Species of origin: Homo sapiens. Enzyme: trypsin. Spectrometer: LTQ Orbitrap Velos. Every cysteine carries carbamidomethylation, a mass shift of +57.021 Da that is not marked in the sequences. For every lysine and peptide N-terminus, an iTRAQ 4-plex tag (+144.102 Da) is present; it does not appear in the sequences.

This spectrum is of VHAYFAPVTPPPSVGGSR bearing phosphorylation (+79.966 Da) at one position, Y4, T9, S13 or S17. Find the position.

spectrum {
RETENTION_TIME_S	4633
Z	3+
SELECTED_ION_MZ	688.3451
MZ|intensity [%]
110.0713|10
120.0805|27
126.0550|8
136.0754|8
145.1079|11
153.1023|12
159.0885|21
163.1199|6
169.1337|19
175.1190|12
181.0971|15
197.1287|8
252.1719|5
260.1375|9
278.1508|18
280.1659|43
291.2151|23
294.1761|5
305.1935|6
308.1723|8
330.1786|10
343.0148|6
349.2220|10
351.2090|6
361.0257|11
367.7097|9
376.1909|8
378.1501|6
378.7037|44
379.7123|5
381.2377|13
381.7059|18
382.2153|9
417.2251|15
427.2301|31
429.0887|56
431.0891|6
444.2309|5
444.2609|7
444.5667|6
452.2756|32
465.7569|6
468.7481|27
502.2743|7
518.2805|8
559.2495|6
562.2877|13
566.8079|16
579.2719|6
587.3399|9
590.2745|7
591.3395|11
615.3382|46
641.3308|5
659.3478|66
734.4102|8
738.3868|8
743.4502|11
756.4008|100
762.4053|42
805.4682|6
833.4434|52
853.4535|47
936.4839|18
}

The modification must be on T9, not on S13, to fit y(7) at 659.3478, y(8) at 756.4008 and y(9) at 853.4535. Modification at T9 explains b(4) at 615.3382, b(5) at 762.4053 and b(6) at 833.4434; modification at Y4 does not. Compatible with y(7) at 659.3478, y(8) at 756.4008 and y(9) at 853.4535: T9. Not compatible: S17. The modified site is T9, giving VHAYFAPVT(ph)PPPSVGGSR.

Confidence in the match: 99%
Peak identities: [(110.0713, "imm H"), (120.0805, "imm F"), (136.0754, "imm Y"), (145.1079, "intact tag"), (169.1337, "int PV-CO"), (175.1190, "y(1)"), (197.1287, "int PV"), (308.1723, "b(4)²⁺"), (330.1786, "y(7)²⁺"), (376.1909, "y(4)"), (378.7037, "y(8)²⁺"), (381.2377, "b(2)"), (381.7059, "b(5)²⁺"), (417.2251, "b(6)²⁺"), (427.2301, "y(9)²⁺"), (452.2756, "b(3)"), (465.7569, "b(7)²⁺"), (468.7481, "y(10)-H3PO4²⁺"), (518.2805, "y(11)-H3PO4²⁺"), (566.8079, "y(12)-H3PO4²⁺"), (587.3399, "a(4)"), (615.3382, "b(4)"), (641.3308, "y(7)-H2O"), (659.3478, "y(7)"), (734.4102, "a(5)"), (738.3868, "y(8)-H2O"), (756.4008, "y(8)"), (762.4053, "b(5)"), (833.4434, "b(6)"), (853.4535, "y(9)"), (936.4839, "y(10)-H3PO4")]